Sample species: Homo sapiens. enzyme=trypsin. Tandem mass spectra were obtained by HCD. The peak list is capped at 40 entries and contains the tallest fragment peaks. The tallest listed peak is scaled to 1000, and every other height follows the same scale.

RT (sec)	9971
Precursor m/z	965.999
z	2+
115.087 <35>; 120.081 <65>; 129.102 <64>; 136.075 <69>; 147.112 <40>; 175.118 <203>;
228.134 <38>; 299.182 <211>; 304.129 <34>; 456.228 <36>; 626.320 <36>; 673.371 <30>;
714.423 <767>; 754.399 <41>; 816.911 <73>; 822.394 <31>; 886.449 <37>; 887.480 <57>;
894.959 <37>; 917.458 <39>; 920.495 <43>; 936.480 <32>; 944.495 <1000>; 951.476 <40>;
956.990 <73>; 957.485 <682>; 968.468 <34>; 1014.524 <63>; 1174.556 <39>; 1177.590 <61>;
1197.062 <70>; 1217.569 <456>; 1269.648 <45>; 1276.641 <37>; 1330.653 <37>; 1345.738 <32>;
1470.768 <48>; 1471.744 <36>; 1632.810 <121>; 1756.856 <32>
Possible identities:
- (carb)-VRPC(cam)VVYGGADIGQQIR: firm, 99%
Mods: carbamylation on the N-terminus and carbamidomethylation on C4; Theoretical neutral mass: 1929.9843 Da; Share of listed intensity explained: 62%; Backbone bonds with an ion: 8 of 16; Measured neutral mass: 1929.983 Da
Peaks accounted for:
a1 115.087
imm(Y) 136.075
y1 175.118
b2 299.182
int PC(cam)VV 456.228
y6 714.423
b6 754.399
y15^2 816.911
b15^2 822.394
y16-NH3^2 886.449
y16^2 894.959
b7 917.458
precursor-H2O^2 956.990
precursor-NH3^2 957.485
y10 1014.524
y11 1177.590
b11 1217.569
b12 1330.653
y15 1632.810